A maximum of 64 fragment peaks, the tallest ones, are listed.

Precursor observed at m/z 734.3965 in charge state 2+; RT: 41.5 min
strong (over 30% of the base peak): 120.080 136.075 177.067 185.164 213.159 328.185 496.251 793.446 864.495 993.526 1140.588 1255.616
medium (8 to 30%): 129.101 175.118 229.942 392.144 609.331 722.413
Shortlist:
- VLDFEAALLSYAR (99%)
PTMs: none; Elemental formula: C68H106N16O20; Calculated mass: 1466.7769 Da; Matched intensity: 89%; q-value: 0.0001; Protein match: ATP synthase subunit alpha (atpA, Q9KNH3); Position in protein: 464-476; Organism: Vibrio cholerae; Neutral mass: 1466.778 Da
Annotation: 120.08 immonium F; 136.08 immonium Y; 175.12 y1; 185.16 a2; 213.16 b2; 328.19 b3; 392.14 DFE internal; 496.25 y4; 609.33 y5; 722.41 y6; 793.45 y7; 864.50 y8; 993.53 y9; 1140.59 y10; 1255.62 y11

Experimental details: The sample under study is from Vibrio cholerae O1 biovar El Tor str. N16961. Sample conditions: material: cell lysate immunoprecipitate; genotype: wild type with SPA-tagged vcdP over-expression plasmid; treatment: anti-FLAG pull-down; medium: LB; time: mid-log phase. Protease for the digest: trypsin. Acquisition details: instrument Q Exactive Plus, fragmentation HCD.